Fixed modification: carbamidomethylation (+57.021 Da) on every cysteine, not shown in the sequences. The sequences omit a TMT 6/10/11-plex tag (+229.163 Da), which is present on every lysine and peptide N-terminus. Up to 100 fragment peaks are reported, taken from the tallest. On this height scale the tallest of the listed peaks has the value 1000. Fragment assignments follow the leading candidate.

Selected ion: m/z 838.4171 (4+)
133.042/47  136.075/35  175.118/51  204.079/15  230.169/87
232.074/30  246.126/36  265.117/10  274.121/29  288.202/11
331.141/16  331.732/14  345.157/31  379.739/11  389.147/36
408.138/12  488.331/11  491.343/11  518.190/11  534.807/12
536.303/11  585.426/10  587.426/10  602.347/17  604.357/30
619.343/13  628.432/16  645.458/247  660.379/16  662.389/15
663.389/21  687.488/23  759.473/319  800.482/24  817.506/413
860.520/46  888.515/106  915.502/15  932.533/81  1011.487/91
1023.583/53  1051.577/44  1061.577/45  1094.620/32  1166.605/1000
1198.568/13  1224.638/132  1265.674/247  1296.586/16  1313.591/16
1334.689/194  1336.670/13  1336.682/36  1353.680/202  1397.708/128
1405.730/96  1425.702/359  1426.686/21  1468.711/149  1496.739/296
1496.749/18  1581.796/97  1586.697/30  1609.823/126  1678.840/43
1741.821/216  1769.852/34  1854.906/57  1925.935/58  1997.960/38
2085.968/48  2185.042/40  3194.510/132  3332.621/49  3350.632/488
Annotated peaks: 175.118 -> y1 +R, 288.202 -> y2 +L, 645.458 -> y3 +K, 817.506 -> y5 +GD, 932.533 -> y6 +D, 1061.577 -> y7 +E, 1224.638 -> y8 +Y, 1353.680 -> y9 +E, 1468.711 -> y10 +D, 1581.796 -> y11 +L, 1741.821 -> y12 +C, 1854.906 -> y13 +I, 1925.935 -> y14 +A, 2085.968 -> y15 +C, 2185.042 -> y16 +V, 1296.586 -> y19^2+ +EYD, 587.426 -> b1 +K, 759.473 -> b3 +GD, 888.515 -> b4 +E, 1051.577 -> b5 +Y, 1166.605 -> b6 +D, 1265.674 -> b7 +V, 1425.702 -> b8 +C, 1496.749 -> b9 +A, 1609.823 -> b10 +I, 1769.852 -> b11 +C, 1997.960 -> b13 +LD, 628.432 -> y3-NH3, 800.482 -> y5-NH3, 915.502 -> y6-NH3, 860.520 -> a4, 1023.583 -> a5, 1397.708 -> a8, 3350.632 -> parent, 204.079 -> internal-CA-CO, 232.074 -> internal-CA, 246.126 -> internal-IC-CO, 274.121 -> internal-IC, 331.141 -> internal-VCA, 345.157 -> internal-CAI, 389.147 -> internal-CLD, 408.138 -> internal-DEY, 518.190 -> internal-CLDE, 133.042 -> imm. C(cam), 136.075 -> imm. Y, 230.169 -> intact tag
Possible identities:
  KGDEYDVCAICLDEYEDGDKLR: 99%
Formula: C135[13C]12H231N32[15N]3O49S2 | Matched intensity: 81% | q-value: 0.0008 | Organism: Homo sapiens | Measured neutral mass: 3349.639 Da

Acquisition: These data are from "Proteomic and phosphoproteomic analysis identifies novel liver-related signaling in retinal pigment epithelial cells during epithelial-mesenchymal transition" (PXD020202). Sample organism: Homo sapiens. Sample details: strain: hiPSC-derived retinal pigment epithelium (from IMR-90 fibroblast iPSCs); material: cells. The proteins were cleaved with trypsin. Analysis was carried out on Q Exactive. These are deconvoluted peaks, so an ion of higher charge, the precursor included, can appear at its 1+ m/z.